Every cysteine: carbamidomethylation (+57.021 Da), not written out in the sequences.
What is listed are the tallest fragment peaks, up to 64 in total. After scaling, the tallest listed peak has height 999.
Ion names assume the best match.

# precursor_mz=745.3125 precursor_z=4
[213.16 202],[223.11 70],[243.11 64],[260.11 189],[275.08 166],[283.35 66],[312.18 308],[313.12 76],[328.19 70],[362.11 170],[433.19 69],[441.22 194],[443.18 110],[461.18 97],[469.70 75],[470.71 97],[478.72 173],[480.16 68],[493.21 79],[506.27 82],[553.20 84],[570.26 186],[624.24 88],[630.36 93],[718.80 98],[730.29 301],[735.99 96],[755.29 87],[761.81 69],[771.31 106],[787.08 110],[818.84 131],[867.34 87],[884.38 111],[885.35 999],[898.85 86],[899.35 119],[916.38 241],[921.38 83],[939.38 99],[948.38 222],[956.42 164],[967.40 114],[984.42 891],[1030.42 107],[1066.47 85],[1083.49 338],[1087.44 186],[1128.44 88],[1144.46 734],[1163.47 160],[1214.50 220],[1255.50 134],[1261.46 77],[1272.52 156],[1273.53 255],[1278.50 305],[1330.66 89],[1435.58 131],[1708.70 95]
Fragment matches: QGG internal at 243.11; VC internal at 260.11; CN internal at 275.08; y2 at 312.18; CNS internal at 362.11; y3 at 441.22; b8^2 at 443.18; VCNS internal at 461.18; y4 at 570.26; y5 at 730.29; y12^2 at 761.81; b7 at 771.31; y13^2 at 818.84; b8-H2O at 867.34; b8 at 885.35; y14^2 at 898.85; y6-NH3 at 899.35; y6 at 916.38; y15-H2O^2 at 939.38; y15^2 at 948.38; a9 at 956.42; b9-NH3 at 967.40; b9 at 984.42; y7 at 1030.42; b10-NH3 at 1066.47; b10 at 1083.49; y8 at 1087.44; y9 at 1144.46; y10-NH3 at 1255.50; y10 at 1272.52; y11 at 1435.58
Peptide call: FNAHGDENVVVCNSYQGGNWCEEHR (prob. 99%)
Modified residues: only the fixed ones; Calculated mass: 2977.2256 Da; Organism: Dicentrarchus labrax; Residues the ladder does not order: F1-E7, H24-R25

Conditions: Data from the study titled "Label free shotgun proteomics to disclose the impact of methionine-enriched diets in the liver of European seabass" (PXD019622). The material is from Dicentrarchus labrax. Experimental condition: material: liver; time: 85 days of feeding. Peptides were generated by digestion with trypsin. The instrument in this experiment was Q Exactive.